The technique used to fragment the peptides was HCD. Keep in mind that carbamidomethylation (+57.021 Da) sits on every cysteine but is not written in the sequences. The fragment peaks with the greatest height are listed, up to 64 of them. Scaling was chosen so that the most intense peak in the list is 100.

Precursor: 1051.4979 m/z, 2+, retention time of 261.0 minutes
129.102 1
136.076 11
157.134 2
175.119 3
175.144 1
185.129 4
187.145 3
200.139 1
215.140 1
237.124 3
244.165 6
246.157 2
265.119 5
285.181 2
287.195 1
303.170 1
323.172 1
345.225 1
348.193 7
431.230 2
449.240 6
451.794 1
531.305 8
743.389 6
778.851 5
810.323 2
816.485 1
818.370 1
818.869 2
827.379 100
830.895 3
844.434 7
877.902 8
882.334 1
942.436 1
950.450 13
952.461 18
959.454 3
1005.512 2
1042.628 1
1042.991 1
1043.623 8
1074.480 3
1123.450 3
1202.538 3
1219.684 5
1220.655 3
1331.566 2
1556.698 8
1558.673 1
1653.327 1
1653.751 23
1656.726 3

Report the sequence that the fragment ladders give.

Given a precursor m/z of 1051.4979 and a charge of 2+, the neutral mass equals 2100.981 Da.

Starting from water plus a proton (19.018), the y series reads from the C-terminus:
y1 175.119: +156.101 = R
y2 246.157: +71.038 = A
y3 345.225: +99.068 = V
y4 531.305: +186.080 = W
y6 743.389: +212.084 = a gap, perhaps D + P
y7 844.434: +101.045 = T
y8 959.454: +115.020 = D
y9 1074.480: +115.026 = D
y10 1202.538: +128.058 = Q
y 1556.698: +354.160 = a stretch that the mass alone does not identify
y 1653.751: +97.053 = P
Gap from the last y ion to MH+: 448.24 = a stretch that the mass alone does not identify

The b ions, taken from the N-terminus, build up from a proton (1.007):
b2 185.129: +184.122 = a gap, perhaps A + L/I
b3 348.193: +163.064 = Y
b4 449.240: +101.047 = T

What the steps support is [gap 184.122]YTP[gap 354.160]QDDT[gap 212.084]WVAR; they leave the rest open.

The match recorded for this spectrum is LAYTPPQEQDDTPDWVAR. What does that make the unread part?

LA accounts for the 184.122 gap (calc. 184.121).
PQE accounts for the 354.160 gap (calc. 354.154).
PD accounts for the 212.084 gap (calc. 212.080).
Whole peptide: calculated 2100.975 Da, measured 2100.981.

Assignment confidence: near certain, 99%
Annotated peaks: 175.119 is y1, 246.157 is y2, 345.225 is y3, 531.305 is y4, 743.389 is y6, 844.434 is y7, 959.454 is y8, 1074.480 is y9, 1202.538 is y10, 1556.698 is y13, 778.851 is y13++, 1653.751 is y14, 827.379 is y14++, 877.902 is y15++, 185.129 is b2, 348.193 is b3, 449.240 is b4, 942.436 is y8-NH3, 818.370 is y14-H2O++, 818.869 is y14-NH3++, 431.230 is b4-H2O, 157.134 is a2, 1042.991 is precursor-NH3++, 237.124 is internal YT-CO, 265.119 is internal YT, 323.172 is internal PPQ, 136.076 is imm Y